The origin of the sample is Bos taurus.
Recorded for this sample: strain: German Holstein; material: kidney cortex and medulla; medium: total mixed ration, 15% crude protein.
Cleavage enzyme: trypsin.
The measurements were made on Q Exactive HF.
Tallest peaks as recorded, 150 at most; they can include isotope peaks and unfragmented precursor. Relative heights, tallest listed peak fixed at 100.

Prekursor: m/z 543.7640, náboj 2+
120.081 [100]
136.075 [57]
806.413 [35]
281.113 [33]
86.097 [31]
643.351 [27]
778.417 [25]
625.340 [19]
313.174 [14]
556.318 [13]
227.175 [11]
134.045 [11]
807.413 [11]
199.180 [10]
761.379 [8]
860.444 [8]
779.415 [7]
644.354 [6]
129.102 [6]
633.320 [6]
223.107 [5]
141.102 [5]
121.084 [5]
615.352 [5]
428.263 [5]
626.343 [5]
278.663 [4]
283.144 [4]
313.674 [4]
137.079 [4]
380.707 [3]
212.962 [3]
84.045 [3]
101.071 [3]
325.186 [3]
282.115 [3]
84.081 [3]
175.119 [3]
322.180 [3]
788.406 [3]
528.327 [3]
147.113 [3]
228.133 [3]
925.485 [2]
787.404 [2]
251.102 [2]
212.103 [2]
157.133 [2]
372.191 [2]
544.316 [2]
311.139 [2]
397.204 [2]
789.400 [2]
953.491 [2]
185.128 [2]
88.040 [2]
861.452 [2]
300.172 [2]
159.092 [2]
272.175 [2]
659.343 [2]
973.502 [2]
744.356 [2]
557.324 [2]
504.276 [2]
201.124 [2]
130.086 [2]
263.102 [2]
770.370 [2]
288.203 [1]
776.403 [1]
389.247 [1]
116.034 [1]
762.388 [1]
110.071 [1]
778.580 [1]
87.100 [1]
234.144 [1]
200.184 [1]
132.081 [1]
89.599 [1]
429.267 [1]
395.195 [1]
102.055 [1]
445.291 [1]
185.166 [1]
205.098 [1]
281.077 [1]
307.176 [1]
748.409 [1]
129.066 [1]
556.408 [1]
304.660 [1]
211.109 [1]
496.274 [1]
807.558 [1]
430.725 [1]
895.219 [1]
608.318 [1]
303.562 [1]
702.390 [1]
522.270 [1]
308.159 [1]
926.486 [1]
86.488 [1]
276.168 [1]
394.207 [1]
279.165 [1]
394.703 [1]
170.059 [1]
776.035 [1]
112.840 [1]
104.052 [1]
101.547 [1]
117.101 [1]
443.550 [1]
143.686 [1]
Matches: {"RGTLQSYFD": "firm"}
Mods: none
Elemental formula: C48H71N13O16
Theoretical neutral mass: 1085.5142 Da
Error: -0.7 ppm
Matched intensity: 75%
Backbone bonds with an ion: 5 of 8
Organism: Bos taurus
Order not shown by the fragments: R1-L4
Peaks accounted for: 84.05 = imm(Q-17) | 86.10 = imm(L/I) | 87.10 = imm(L/I) isotope | 88.04 = imm(D) | 101.07 = imm(Q) | 116.03 = y1-18 | 120.08 = imm(F) | 121.08 = imm(F) isotope | 134.05 = y1 | 136.08 = imm(Y) | 137.08 = imm(Y) isotope | 223.11 = internal SY-28 | 251.10 = internal SY | 263.10 = y2-18 | 278.66 = b5^2+ | 279.17 = b5^2+ isotope | 281.11 = y2 | 282.12 = y2 isotope | 283.14 = internal YF-28 | 311.14 = internal YF | 313.17 = b6-18^2+ | 313.67 = b6-18^2+ isotope | 322.18 = b6^2+ | 394.70 = b7-18^2+ | 395.20 = b7-17^2+ | 428.26 = b4 | 429.27 = b4 isotope | 528.33 = a5 | 556.32 = b5 | 557.32 = b5 isotope | 615.35 = a6 | 625.34 = b6-18 | 626.34 = b6-18 isotope | 643.35 = b6 | 644.35 = b6 isotope | 778.42 = a7 | 779.42 = a7 isotope | 788.41 = b7-18 | 806.41 = b7 | 807.41 = b7 isotope | 925.49 = a8 | 926.49 = a8 isotope | 953.49 = b8
Probable co-eluting peptide: LLVQEDLTR, 2+, precursor 543.81. Ions: 175.12 = y1 | 227.18 = b2 | 276.17 = y2 | 389.25 = y3 | 504.28 = y4 | 633.32 = y5 | 761.38 = y6 | 860.44 = y7